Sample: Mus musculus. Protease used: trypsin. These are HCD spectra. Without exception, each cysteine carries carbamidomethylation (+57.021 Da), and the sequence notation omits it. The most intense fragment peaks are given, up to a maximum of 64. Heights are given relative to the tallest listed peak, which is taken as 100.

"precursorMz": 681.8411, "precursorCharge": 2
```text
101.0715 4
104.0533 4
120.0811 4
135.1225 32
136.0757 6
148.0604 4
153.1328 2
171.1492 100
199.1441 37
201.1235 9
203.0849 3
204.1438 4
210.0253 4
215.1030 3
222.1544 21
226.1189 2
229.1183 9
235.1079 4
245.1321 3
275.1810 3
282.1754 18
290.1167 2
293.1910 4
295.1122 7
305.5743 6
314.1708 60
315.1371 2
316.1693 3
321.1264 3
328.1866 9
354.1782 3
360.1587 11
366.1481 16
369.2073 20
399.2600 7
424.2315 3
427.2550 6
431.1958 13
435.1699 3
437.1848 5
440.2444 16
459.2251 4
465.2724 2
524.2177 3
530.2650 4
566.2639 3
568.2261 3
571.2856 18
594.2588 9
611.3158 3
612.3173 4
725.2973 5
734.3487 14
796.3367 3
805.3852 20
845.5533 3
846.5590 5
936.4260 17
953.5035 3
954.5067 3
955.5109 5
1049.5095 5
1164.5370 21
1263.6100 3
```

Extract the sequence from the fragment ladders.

For precursor m/z 681.8411 and charge 2+: neutral mass 1361.668 Da.

y series read C-terminus first; origin at water plus a proton (19.018):
y1 148.0604: +129.0426 = E
y2 282.1754: +134.1150 = K(+6.02)
y3 369.2073: +87.0319 = S
y4 440.2444: +71.0371 = A
y5 571.2856: +131.0412 = M
y6 734.3487: +163.0631 = Y
y7 805.3852: +71.0365 = A
y8 936.4260: +131.0408 = M
y9 1049.5095: +113.0835 = L/I
y10 1164.5370: +115.0275 = D
y11 1263.6100: +99.0730 = V
Taking the last y ion from MH+ leaves 99.06 = V

Reading the b ions from the N-terminus, with a proton (1.007) as the start:
b2 199.1441: +198.1368 = a gap consistent with V + V
b3 314.1708: +115.0267 = D
b4 427.2550: +113.0842 = L/I

This spectrum was matched to VVDLMAYMASK[+6.0201]E, which has a computed mass of 1361.667 Da. The steps do not tell L from I, so the letters chosen there are not shown by the ladders.

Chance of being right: 0.99
Explained peaks: y1 at 148.0604, y2 at 282.1754, y3 at 369.2073, y4 at 440.2444, y5 at 571.2856, y6 at 734.3487, y7 at 805.3852, y8 at 936.4260, y9 at 1049.5095, y10 at 1164.5370, y11 at 1263.6100, b2 at 199.1441, b3 at 314.1708, b4 at 427.2550, b6-H2O at 611.3158, a2 at 171.1492, a4 at 399.2600, DL-CO internal at 201.1235, MA internal at 203.0849, SK[+6.0201]-H2O internal at 204.1438, VD internal at 215.1030, SK[+6.0201] internal at 222.1544, DL internal at 229.1183, AY internal at 235.1079, LM internal at 245.1321, ASK[+6.0201]-H2O internal at 275.1810, MAS internal at 290.1167, ASK[+6.0201] internal at 293.1910, YM internal at 295.1122, LMA internal at 316.1693, VDL internal at 328.1866, DLM internal at 360.1587, MAY internal at 366.1481, MASK[+6.0201] internal at 424.2315, DLMA internal at 431.1958, AYMA internal at 437.1848, VDLM internal at 459.2251, immonium M at 104.0533, immonium Y at 136.0757